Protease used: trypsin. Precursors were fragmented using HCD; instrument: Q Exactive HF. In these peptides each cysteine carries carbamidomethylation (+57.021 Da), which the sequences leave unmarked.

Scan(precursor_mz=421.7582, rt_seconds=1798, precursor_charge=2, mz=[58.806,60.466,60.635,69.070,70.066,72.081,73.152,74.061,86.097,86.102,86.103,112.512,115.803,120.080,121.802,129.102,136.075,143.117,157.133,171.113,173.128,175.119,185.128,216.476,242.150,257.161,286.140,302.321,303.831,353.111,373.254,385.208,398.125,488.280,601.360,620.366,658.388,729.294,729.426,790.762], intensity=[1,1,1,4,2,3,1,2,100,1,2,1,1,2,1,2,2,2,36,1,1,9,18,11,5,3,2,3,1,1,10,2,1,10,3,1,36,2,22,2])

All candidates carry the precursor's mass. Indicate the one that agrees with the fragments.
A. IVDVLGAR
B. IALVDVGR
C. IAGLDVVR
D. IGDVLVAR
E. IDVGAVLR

Option C: IAGLDVVR. Matched b and y fragment ions: 2 for A, 4 for B, 8 for C, 5 for D and 3 for E.

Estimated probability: 99%
Marked peaks:
Imm-V: 72.081
Imm-L/I: 86.097
internal GL-CO: 143.117
a2: 157.133
internal GL: 171.113
y1: 175.119
b2: 185.128
b3: 242.150
y2-NH3: 257.161
internal GLD: 286.140
y3: 373.254
internal GLDV: 385.208
y4: 488.280
y5: 601.360
y6: 658.388
y7: 729.426